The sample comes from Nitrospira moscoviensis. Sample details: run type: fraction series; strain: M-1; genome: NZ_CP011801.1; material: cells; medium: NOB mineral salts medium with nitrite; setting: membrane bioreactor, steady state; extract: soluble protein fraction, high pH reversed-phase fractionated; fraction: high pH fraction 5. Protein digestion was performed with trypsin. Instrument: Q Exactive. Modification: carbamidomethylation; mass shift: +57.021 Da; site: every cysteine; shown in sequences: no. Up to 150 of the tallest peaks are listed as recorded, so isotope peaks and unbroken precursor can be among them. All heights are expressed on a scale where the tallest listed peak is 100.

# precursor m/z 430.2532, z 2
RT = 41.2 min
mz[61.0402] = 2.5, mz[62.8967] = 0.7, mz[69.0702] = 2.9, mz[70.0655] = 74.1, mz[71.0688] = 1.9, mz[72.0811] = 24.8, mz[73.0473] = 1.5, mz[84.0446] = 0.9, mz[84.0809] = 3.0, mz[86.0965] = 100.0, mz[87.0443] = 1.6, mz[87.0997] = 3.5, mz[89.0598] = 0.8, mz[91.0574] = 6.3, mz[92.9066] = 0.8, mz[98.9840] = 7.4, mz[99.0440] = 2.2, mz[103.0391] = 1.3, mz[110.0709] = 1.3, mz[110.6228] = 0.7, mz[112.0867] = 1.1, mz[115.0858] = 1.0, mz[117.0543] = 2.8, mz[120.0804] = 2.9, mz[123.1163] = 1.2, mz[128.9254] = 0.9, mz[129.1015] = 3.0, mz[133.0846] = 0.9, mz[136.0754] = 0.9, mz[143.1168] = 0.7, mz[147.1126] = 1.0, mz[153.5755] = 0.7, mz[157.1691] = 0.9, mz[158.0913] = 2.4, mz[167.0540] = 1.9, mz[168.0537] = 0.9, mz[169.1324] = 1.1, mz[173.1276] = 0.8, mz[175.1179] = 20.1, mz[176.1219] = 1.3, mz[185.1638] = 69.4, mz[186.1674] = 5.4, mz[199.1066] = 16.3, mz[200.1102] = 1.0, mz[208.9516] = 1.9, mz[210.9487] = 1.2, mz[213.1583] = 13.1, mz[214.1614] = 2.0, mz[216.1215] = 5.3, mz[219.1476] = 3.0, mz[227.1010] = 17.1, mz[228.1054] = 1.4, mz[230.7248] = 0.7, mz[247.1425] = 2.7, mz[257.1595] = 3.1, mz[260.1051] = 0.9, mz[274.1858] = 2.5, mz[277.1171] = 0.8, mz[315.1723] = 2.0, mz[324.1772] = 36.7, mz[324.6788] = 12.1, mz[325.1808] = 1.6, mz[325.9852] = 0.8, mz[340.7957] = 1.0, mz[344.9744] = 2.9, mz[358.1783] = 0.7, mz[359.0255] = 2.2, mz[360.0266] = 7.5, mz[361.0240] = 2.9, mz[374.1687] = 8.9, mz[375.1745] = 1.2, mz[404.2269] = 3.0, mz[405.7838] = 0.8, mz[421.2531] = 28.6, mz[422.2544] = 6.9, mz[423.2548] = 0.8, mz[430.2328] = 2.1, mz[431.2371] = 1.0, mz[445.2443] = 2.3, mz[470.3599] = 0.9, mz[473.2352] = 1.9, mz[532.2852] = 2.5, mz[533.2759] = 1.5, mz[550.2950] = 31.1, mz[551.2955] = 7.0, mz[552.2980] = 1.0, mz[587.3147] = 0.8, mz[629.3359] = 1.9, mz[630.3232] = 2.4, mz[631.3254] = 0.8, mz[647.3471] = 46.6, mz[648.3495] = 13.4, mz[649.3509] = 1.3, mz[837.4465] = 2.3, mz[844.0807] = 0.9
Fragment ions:
mz,ion
175.1179,y1 +R
274.1858,y2 +V
421.2531,y3 +F
550.2950,y4 +E
647.3471,y5 +P
324.1772,y5^2+
213.1583,b2 +IV
158.0913,y1-NH3
257.1595,y2-NH3
404.2269,y3-NH3
532.2852,y4-H2O
629.3359,y5-H2O
630.3232,y5-NH3
315.1723,y5-H2O^2+
185.1638,a2
199.1066,int. PE-CO
219.1476,int. FV-CO
227.1010,int. PE
247.1425,int. FV
277.1171,int. EF
374.1687,int. PEF
473.2352,int. VPEF
70.0655,imm P
72.0811,imm V
84.0446,imm E-H2O
86.0965,imm L/I
112.0867,imm R-NH3
120.0804,imm F
71.0688,imm P isotope
87.0997,imm L/I isotope
176.1219,y1 isotope
186.1674,a2 isotope
200.1102,int. PE-CO isotope
214.1614,b2 isotope
228.1054,int. PE isotope
324.6788,y5^2+ isotope
325.1808,y5^2+ 2nd isotope
375.1745,int. PEF isotope
422.2544,y3 isotope
423.2548,y3 2nd isotope
551.2955,y4 isotope
552.2980,y4 2nd isotope
631.3254,y5-NH3 isotope
648.3495,y5 isotope
649.3509,y5 2nd isotope
Call: IVPEFVR
Chance of being right: 99%
Mods: none
Chemical formula: C41H66N10O10
Monoisotopic mass: 858.4963 Da
Matched intensity: 86%
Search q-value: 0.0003
Protein: Bifunctional uridylyltransferase/uridylyl-removing enzyme (glnD, A0A0K2GAR8)
Species: Nitrospira moscoviensis